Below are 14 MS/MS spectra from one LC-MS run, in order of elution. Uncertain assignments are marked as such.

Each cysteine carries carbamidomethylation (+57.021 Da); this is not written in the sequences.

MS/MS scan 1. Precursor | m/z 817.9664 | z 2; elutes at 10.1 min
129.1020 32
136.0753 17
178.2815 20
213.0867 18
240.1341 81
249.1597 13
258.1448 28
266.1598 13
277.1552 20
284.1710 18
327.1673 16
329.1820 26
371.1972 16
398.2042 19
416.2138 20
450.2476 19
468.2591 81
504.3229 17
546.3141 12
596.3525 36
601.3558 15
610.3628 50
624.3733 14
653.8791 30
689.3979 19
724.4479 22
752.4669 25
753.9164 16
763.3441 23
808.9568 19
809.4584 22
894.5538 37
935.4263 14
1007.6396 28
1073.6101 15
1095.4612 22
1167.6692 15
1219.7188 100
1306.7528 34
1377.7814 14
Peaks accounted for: 284.17 = y2 +HK | 468.26 = y4 +PS | 596.35 = y5 +K | 724.45 = y6 +K | 894.55 = y8 +GL | 1007.64 = y9 +L | 504.32 = y9²⁺ | 1219.72 = y11 +PD | 610.36 = y11²⁺ | 1306.75 = y12 +S | 653.88 = y12²⁺ | 1377.78 = y13 +A | 689.40 = y13²⁺ | 258.14 = b3 +GSL | 329.18 = b4 +A | 416.21 = b5 +S | 1167.67 = b12 | 129.10 = y1-H2O | 266.16 = y2-H2O | 450.25 = y4-H2O | 601.36 = y11-H2O²⁺ | 240.13 = b3-H2O | 398.20 = b5-H2O | 808.96 = precursor-H2O²⁺ | 809.46 = precursor-NH3²⁺ | 213.09 = PD internal | 624.37 = PDLGLK internal
First choice: GSLASPDLGLKKPSHK
How sure: near certain, 99%

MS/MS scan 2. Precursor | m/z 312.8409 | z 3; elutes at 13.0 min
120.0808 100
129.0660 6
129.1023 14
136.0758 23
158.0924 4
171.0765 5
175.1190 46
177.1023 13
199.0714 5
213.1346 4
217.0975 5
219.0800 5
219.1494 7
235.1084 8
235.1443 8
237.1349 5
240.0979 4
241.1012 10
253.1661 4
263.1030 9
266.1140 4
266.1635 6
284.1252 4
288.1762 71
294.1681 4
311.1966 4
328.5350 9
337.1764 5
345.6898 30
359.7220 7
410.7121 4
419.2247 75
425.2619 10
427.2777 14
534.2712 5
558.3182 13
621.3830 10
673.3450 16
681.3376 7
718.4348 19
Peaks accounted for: 175.12 = y1 +R | 288.18 = y4²⁺ +MIR | 345.69 = y5²⁺ +D | 419.22 = y6²⁺ +F | 158.09 = y1-NH3 | 427.28 = y3-NH3 | 558.32 = y4-NH3 | 673.35 = y5-NH3 | 337.18 = y5-NH3²⁺ | 410.71 = y6-NH3²⁺ | 219.15 = a2 | 235.11 = FD-CO internal | 263.10 = FD internal | 120.08 = imm(F)
First choice: VFDMIRR
How sure: near certain, 99%

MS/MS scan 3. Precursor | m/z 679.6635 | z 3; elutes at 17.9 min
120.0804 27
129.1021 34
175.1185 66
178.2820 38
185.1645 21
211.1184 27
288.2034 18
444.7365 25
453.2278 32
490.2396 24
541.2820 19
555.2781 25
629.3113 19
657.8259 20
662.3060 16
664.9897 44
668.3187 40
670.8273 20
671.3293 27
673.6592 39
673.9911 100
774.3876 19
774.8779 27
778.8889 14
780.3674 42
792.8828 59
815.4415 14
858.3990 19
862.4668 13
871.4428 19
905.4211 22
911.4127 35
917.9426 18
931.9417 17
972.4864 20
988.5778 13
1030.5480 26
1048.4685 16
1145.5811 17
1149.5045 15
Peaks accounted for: 175.12 = y1 +R | 453.23 = y3 +MF | 780.37 = y6 +TPE | 911.41 = y7 +M | 1048.47 = y8 +H | 1149.50 = y9 +T | 905.42 = y14²⁺ | 490.24 = b4 | 444.74 = b7²⁺ +RLE | 629.31 = b10²⁺ +THM | 792.88 = b13²⁺ +TPE | 858.40 = b14²⁺ +M | 931.94 = b15²⁺ +F | 211.12 = b2-NH3 | 871.44 = b7-NH3 | 972.49 = b8-NH3 | 555.28 = b9-NH3²⁺ | 670.83 = b11-H2O²⁺ | 671.33 = b11-NH3²⁺ | 673.66 = precursor-H2O³⁺ | 673.99 = precursor-NH3³⁺ | 120.08 = imm(F)
First choice: ARFDRLETHMTPEMFR
How sure: near certain, 99%

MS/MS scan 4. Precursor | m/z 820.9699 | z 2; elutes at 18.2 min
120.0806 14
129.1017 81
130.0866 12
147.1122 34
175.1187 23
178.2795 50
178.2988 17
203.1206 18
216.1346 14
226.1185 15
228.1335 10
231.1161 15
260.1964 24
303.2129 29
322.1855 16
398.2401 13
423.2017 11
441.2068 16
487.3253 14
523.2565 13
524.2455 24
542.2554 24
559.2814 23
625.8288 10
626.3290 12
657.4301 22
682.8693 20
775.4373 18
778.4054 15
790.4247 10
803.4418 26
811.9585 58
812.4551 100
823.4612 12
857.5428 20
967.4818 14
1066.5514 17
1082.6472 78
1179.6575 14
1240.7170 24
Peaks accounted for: 147.11 = y1 +K | 260.20 = y2 +I | 487.33 = y4 +NL | 657.43 = y6 +GL | 857.54 = y8 +SL | 1082.65 = y10 +PQ | 1240.72 = y12 +GT | 559.28 = b6 | 129.10 = y1-H2O | 130.09 = y1-NH3 | 441.21 = b5-NH3 | 542.26 = b6-NH3 | 967.48 = b10-NH3 | 625.83 = b13-H2O²⁺ | 626.33 = b13-NH3²⁺ | 682.87 = b14-NH3²⁺ | 811.96 = precursor-H2O²⁺ | 812.46 = precursor-NH3²⁺ | 216.13 = SK internal | 226.12 = PQ internal | 228.13 = LN internal | 398.24 = LGLN internal
First choice: QGSKGTPQSLGLNLIK
How sure: very likely, 90%

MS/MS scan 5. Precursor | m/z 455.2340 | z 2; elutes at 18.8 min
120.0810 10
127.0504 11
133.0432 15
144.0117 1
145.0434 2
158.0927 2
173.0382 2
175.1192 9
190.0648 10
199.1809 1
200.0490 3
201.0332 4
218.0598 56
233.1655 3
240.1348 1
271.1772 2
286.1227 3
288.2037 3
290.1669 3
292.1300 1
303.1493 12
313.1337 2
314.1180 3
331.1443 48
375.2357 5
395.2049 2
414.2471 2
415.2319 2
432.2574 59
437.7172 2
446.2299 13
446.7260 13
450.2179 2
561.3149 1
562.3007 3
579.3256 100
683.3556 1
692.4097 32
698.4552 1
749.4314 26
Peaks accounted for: 175.12 = y1 +R | 288.20 = y2 +L | 375.24 = y3 +S | 432.26 = y4 +G | 579.33 = y5 +F | 290.17 = y5²⁺ | 692.41 = y6 +L | 749.43 = y7 +G | 218.06 = b2 +CG | 331.14 = b3 +L | 158.09 = y1-NH3 | 271.18 = y2-NH3 | 414.25 = y4-H2O | 415.23 = y4-NH3 | 561.31 = y5-H2O | 562.30 = y5-NH3 | 200.05 = b2-H2O | 313.13 = b3-H2O | 133.04 = a1 | 190.06 = a2 | 303.15 = a3 | 446.23 = precursor-H2O²⁺ | 446.73 = precursor-NH3²⁺ | 292.13 = FGS internal | 120.08 = imm(F)
First choice: CGLFGSLR
How sure: near certain, 99%

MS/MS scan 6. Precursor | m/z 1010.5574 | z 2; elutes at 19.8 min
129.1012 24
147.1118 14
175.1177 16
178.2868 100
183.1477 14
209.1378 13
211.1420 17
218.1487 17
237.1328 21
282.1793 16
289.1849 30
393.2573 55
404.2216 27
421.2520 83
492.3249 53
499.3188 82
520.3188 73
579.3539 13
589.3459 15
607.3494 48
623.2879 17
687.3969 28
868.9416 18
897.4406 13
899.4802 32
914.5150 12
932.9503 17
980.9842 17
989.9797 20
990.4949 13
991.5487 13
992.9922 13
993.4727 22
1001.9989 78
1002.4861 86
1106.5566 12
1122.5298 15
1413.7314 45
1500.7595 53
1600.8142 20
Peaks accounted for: 147.11 = y1 +K | 218.15 = y2 +A | 289.18 = y3 +A | 499.32 = y5 +PL | 687.40 = y7 +ST | 914.52 = y9 +QV | 1413.73 = y14 | 421.25 = b4 | 520.32 = b5 +V | 607.35 = b6 +S | 991.55 = b10 | 129.10 = y1-H2O | 589.35 = b6-H2O | 1600.81 = b16-H2O | 393.26 = a4 | 492.32 = a5 | 579.35 = a6 | 282.18 = PLA internal
First choice: LGLHVSPSTVDQVSTPLAAK
How sure: near certain, 99%

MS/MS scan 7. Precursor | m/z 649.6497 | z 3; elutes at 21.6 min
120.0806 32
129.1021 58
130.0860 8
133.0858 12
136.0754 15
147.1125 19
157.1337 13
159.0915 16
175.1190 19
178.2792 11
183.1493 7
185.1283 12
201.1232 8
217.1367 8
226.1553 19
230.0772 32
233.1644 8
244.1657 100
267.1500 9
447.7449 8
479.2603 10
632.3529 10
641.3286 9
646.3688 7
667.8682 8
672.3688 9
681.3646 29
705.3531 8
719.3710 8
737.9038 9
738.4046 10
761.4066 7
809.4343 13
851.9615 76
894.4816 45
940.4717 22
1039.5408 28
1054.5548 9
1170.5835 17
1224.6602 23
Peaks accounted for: 175.12 = y1 +R | 894.48 = y8 | 447.74 = y8²⁺ | 230.08 = b2 +DN | 120.08 = imm(F)
First choice: DNLSAGSFNFPSEGHLVR
How sure: toss-up, 60%

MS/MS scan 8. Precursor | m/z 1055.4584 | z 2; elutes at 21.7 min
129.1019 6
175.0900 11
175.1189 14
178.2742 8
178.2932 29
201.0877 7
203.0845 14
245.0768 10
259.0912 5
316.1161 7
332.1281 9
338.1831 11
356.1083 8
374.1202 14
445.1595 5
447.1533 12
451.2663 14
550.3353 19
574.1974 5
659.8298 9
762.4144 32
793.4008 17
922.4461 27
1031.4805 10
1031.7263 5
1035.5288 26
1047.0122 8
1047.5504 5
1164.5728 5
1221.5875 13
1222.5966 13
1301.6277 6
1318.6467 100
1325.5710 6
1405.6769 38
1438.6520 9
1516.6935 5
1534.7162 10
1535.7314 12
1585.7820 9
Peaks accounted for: 175.12 = y1 +R | 338.18 = y2 +Y | 451.27 = y3 +L | 550.34 = y4 +V | 762.41 = y6 +PD | 922.45 = y7 +C | 1035.53 = y8 +L | 1164.57 = y9 +E | 1221.59 = y10 +G | 1318.65 = y11 +P | 659.83 = y11²⁺ | 1405.68 = y12 +S | 1534.72 = y13 +E | 203.08 = b2 +MA | 332.13 = b3 +E | 447.15 = b4 +D | 1301.63 = y11-NH3 | 175.09 = a2 | 201.09 = AE internal | 245.08 = ED internal | 259.09 = EE internal | 316.12 = AED internal | 356.11 = EDE-H2O internal | 374.12 = EDE internal | 445.16 = AEDE internal | 1222.60 = y10 13C | 1535.73 = y13 13C
First choice: MAEDEESPGELCPDVLYR
How sure: near certain, 99%

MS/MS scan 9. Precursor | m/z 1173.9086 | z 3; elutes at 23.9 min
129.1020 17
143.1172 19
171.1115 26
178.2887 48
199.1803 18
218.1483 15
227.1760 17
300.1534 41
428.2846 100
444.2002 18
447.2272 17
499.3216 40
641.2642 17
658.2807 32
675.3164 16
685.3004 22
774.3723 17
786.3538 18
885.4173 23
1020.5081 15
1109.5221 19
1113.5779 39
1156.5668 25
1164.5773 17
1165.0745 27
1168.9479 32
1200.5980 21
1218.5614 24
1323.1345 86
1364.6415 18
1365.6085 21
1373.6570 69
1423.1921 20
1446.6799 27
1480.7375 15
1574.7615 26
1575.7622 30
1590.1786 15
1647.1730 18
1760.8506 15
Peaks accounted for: 218.15 = y2 +AK | 428.28 = y4 +PL | 499.32 = y5 +A | 1113.58 = y11 | 1200.60 = y12 +S | 1446.68 = y14 +DM | 1574.76 = y15 +K | 1760.85 = y17 +SV | 1323.13 = y25²⁺ | 1373.66 = y26²⁺ +T | 1423.19 = y27²⁺ +V | 171.11 = b2 +VA | 300.15 = b3 +E | 447.23 = b4 +F | 774.37 = b7 +NNV | 129.10 = y1-H2O | 1364.64 = y26-H2O²⁺ | 658.28 = b6-NH3 | 143.12 = a2 | 685.30 = PLSEEE internal | 1575.76 = y15 13C
First choice: VAEFNNVTPLSEEEVTSVKDMSPSAETEAPLAK
How sure: very likely, 90%

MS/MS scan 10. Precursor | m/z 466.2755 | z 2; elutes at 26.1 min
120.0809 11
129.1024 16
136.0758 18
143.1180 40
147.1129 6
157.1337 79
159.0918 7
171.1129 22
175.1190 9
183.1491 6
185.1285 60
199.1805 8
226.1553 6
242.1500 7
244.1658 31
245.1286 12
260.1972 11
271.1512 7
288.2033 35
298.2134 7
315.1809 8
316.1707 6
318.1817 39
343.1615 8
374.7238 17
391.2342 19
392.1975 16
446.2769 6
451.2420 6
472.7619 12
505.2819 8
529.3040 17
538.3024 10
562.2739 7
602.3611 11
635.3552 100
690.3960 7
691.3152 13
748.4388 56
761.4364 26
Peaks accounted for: 260.20 = y2 +KL | 446.28 = y3 +W | 690.40 = y5 +ML | 761.44 = y6 +A | 171.11 = b2 +AV | 242.15 = b3 +A | 143.12 = a2 | 159.09 = imm(W)
First choice: AVAMLWKL
How sure: near certain, 98%

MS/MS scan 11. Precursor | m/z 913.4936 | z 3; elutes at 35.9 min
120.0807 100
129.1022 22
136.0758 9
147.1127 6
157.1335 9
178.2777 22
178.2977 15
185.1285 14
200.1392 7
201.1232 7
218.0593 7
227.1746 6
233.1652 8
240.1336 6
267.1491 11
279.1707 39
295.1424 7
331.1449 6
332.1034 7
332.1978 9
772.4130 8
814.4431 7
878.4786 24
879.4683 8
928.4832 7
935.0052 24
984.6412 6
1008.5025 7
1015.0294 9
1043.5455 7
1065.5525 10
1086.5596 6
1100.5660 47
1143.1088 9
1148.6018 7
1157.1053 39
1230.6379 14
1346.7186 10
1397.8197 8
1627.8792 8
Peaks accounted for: 279.17 = y2 +FL | 185.13 = b2 +LA | 332.20 = b3 +F | 1346.72 = b12 | 1627.88 = b15 +PAI | 814.44 = b15²⁺ | 878.48 = b16²⁺ +Q | 935.01 = b17²⁺ +L | 1015.03 = b18²⁺ +C | 1043.55 = b19²⁺ +G | 1100.57 = b20²⁺ +N | 1157.11 = b21²⁺ +L | 1230.64 = b22²⁺ +F | 1148.60 = b21-NH3²⁺ | 157.13 = a2 | 201.12 = LS internal | 218.06 = CG internal | 227.17 = IL internal | 267.15 = FF-CO internal | 295.14 = FF internal | 331.14 = LCG internal | 332.10 = CGN internal | 120.08 = imm(F)
First choice: LAFLSGQILHHEPAIQLCGNLFFL
How sure: very likely, 90%

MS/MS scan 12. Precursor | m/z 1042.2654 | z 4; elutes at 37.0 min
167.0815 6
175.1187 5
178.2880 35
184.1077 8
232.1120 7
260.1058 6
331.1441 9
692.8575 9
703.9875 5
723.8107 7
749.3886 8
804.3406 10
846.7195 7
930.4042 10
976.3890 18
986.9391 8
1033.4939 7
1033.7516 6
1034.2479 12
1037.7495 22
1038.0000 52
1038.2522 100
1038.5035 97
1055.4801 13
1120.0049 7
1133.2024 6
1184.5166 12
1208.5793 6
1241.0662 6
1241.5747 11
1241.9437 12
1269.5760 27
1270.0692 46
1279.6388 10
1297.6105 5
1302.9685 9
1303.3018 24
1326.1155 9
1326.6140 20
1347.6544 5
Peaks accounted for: 175.12 = y1 +R | 804.34 = y7 | 976.39 = y9 +GD | 723.81 = y14²⁺ | 930.40 = y18²⁺ | 986.94 = y19²⁺ +L | 1055.48 = y20²⁺ +H | 703.99 = y20³⁺ | 1120.00 = y21²⁺ +E | 1184.52 = y22²⁺ +E | 1241.07 = y23²⁺ +L | 1269.58 = y24²⁺ +G | 846.72 = y24³⁺ | 1326.12 = y25²⁺ +I | 1208.58 = y33³⁺ | 1302.97 = y36³⁺ +ALV | 260.11 = b2 +QM | 331.14 = b3 +A | 692.86 = b12-H2O²⁺ | 232.11 = a2 | 1037.75 = precursor-H2O⁴⁺ | 1038.00 = precursor-NH3⁴⁺ | 1038.25 = precursor-NH3⁴⁺ 13C | 1038.50 = precursor-NH3⁴⁺ 13C2 | 1241.57 = y23²⁺ 13C | 1270.07 = y24²⁺ 13C | 1303.30 = y36³⁺ 13C | 1326.61 = y25²⁺ 13C
First choice: QMALVLDRICTTLIGLEEHLNALDRAAGDGDCGSTHSR
How sure: very likely, 90%

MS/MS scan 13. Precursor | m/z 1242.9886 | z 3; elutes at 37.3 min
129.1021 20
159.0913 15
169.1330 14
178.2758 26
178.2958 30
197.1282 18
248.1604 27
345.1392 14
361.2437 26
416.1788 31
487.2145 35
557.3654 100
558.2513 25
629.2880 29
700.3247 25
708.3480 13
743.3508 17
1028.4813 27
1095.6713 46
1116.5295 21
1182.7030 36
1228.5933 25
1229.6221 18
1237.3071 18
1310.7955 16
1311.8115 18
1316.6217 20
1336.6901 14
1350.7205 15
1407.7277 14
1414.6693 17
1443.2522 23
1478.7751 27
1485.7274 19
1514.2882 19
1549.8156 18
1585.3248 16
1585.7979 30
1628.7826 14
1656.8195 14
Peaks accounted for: 248.16 = y2 +TK | 361.24 = y3 +L | 557.37 = y5 +PV | 1095.67 = y11 | 1182.70 = y12 +S | 1310.80 = y13 +K | 1407.73 = y26²⁺ | 1028.48 = b10 | 558.25 = b11²⁺ +S | 1228.59 = b12 +L | 1414.67 = b13 +W | 1485.73 = b14 +A | 743.35 = b14²⁺ | 1316.62 = b24²⁺ | 1585.80 = b30²⁺ | 129.10 = y1-H2O | 1237.31 = precursor-NH3³⁺ | 169.13 = PV-CO internal | 197.13 = PV internal | 159.09 = imm(W)
First choice: AAPGDRTMLDSLWAAAQEFQAWKSPGASLLPVLTK
How sure: very likely, 90%

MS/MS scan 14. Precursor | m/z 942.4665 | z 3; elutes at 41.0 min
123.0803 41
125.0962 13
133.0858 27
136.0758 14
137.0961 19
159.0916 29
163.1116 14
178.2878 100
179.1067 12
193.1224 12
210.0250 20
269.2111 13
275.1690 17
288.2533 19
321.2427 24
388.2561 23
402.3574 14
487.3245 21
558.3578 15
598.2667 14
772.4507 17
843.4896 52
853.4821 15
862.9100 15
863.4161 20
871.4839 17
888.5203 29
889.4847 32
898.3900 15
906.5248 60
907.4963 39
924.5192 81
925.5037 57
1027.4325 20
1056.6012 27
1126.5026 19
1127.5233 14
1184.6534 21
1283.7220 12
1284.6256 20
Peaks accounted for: 275.17 = y2 +QK | 388.26 = y3 +L | 487.32 = y4 +V | 558.36 = y5 +A | 772.45 = y7 +DV | 843.49 = y8 +A | 1056.60 = y10 +NV | 1184.65 = y11 +Q | 1283.72 = y12 +V
First choice: [+42.0106]-SEPGGGEDGSAGLEVSAVQNVADVAVLQK
How sure: very likely, 90%

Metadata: Sample species: Mus musculus. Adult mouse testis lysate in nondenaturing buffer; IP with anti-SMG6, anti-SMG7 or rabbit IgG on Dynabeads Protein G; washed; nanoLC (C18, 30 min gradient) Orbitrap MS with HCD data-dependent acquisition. Sample conditions: material: chromatoid body from testis; genotype: control (Smg6 floxed, Ngn3-Cre negative); extract: DDX4 immunoprecipitation (chromatoid body isolation). Proteins were proteolysed with trypsin. Instrument: LTQ Orbitrap Elite, HCD.